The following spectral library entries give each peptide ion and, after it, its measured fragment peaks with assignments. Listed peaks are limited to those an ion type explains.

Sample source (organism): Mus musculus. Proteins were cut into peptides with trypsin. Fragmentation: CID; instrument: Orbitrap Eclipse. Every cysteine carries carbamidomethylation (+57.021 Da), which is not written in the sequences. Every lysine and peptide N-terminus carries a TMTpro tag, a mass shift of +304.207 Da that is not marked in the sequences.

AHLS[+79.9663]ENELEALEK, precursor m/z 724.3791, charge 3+
451.319 84 = y1
513.310 3 = b2
518.742 4 = b6^2+
534.275 11 = b7-98^2+
562.352 9 = y2-18
580.362 100 = y2
583.264 18 = b7^2+
590.818 7 = b8-98^2+
639.805 28 = b8^2+
655.338 17 = b9-98^2+
704.326 49 = b9^2+
704.828 51 = b9^2+ isotope
739.845 64 = b10^2+
740.347 78 = b10^2+ isotope
747.399 9 = b11-98^2+
747.901 16 = b11-98^2+ isotope
764.482 33 = y4
796.387 32 = b11^2+
796.888 49 = b11^2+ isotope
811.920 7 = b12-98^2+
860.908 34 = b12^2+
861.409 55 = b12^2+ isotope
875.512 4 = y5-18
893.524 19 = y5
1006.609 6 = y6
Certainty: very strong, 99%

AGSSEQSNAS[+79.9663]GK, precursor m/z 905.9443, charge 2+
305.214 8 = tag ion
376.251 34 = b1
433.273 11 = b2
451.320 17 = y1
508.341 59 = y2
520.305 17 = b3
577.363 42 = y3-98
607.337 16 = b4
648.400 52 = y4-98
675.340 10 = y3
736.380 60 = b5
762.443 25 = y5-98
849.475 24 = y6-98
864.438 44 = b6
947.452 10 = y6
951.471 34 = b7
977.533 28 = y7-98
1047.501 8 = b8-18
1058.485 12 = y7-17
1065.513 61 = b8
1106.576 17 = y8-98
1118.543 7 = b9-18
1136.551 55 = b9
1193.609 25 = y9-98
1205.572 100 = b10-98
1262.597 24 = b11-98
1337.662 68 = y11-98
1435.638 16 = y11
Certainty: very strong, 99%

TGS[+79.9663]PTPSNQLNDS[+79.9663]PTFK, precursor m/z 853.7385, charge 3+
398.748 12 = y4^2+
451.319 100 = y1
532.305 14 = b3-98
587.776 7 = y7-18^2+
596.781 26 = y7^2+
598.388 34 = y2
653.323 19 = y8^2+
699.435 10 = y3
717.352 11 = y9^2+
730.405 11 = b5-98
774.373 14 = y10^2+
796.487 38 = y4
810.370 68 = b5-18
828.380 28 = b5
866.415 26 = y12^2+
963.486 9 = y5
965.460 8 = y14^2+
980.534 12 = y6-98
1012.460 9 = b7
1077.472 8 = y16^2+
1078.509 13 = y6
1094.575 9 = y7-98
1126.507 20 = b8
1192.553 10 = y7
1254.565 18 = b9
1367.648 25 = b10
1481.692 10 = b11
1665.741 8 = b13-98
Certainty: strong, 90%
Alternatives: T[+79.9663]GSPTPSNQLNDS[+79.9663]PTFK, very weak, 5%

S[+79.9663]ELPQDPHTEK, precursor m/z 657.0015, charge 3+
235.119 14 = int. PH
336.167 1 = int. PHT
341.145 2 = int. PQD
400.733 5 = y4-18^2+
409.738 6 = y4^2+
449.259 46 = y5-18^2+
451.320 8 = y1
458.264 100 = y5^2+
465.209 1 = int. PHTE
503.278 3 = b2-98
562.352 1 = y2-18
580.363 9 = y2
595.810 2 = b8-98^2+
596.311 3 = b8-98^2+ isotope
601.255 1 = b2
616.362 6 = b3-98
628.333 12 = y8^2+
628.835 14 = y8^2+ isotope
644.799 1 = b8^2+
646.332 1 = b9-98^2+
663.400 10 = y3-18
681.410 27 = y3
684.875 3 = y9^2+
714.339 10 = b3
749.397 1 = y10^2+
749.898 2 = y10^2+ isotope
841.473 1 = b5-98
915.522 3 = y5
956.500 56 = b6-98
1054.477 57 = b6
Certainty: very strong, 99%

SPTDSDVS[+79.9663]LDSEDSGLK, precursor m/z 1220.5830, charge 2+
392.246 20 = b1
451.319 34 = y1
705.374 86 = b4
708.457 71 = y4
907.432 66 = b6
1006.500 29 = b7
1039.560 100 = y7
1267.666 23 = y9
1303.633 67 = b10-98
1336.691 23 = y10-98
1401.612 47 = b10
1435.761 69 = y11-98
1634.733 63 = b13-98
1637.818 87 = y13-98
1732.714 42 = b13
1735.793 34 = y13
1891.869 22 = b16-98
1950.946 44 = y16-98
Certainty: very strong, 99%

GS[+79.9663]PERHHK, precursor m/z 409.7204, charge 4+
294.518 14 = y4^3+
294.693 68 = y2^2+
305.214 43 = tag ion
363.221 4 = y3^2+
369.883 100 = y6^3+
395.854 11 = b7^3+
407.230 13 = b5-98^2+
431.257 41 = b2-98
441.273 4 = y4^2+
451.320 51 = y1
456.219 3 = b5^2+
475.760 93 = b6-98^2+
496.788 4 = y5-18^2+
497.285 4 = y5-17^2+
505.794 8 = y5^2+
524.748 21 = b6^2+
529.234 3 = b2
544.289 7 = b7-98^2+
657.352 6 = b4-98
Certainty: very strong, 99%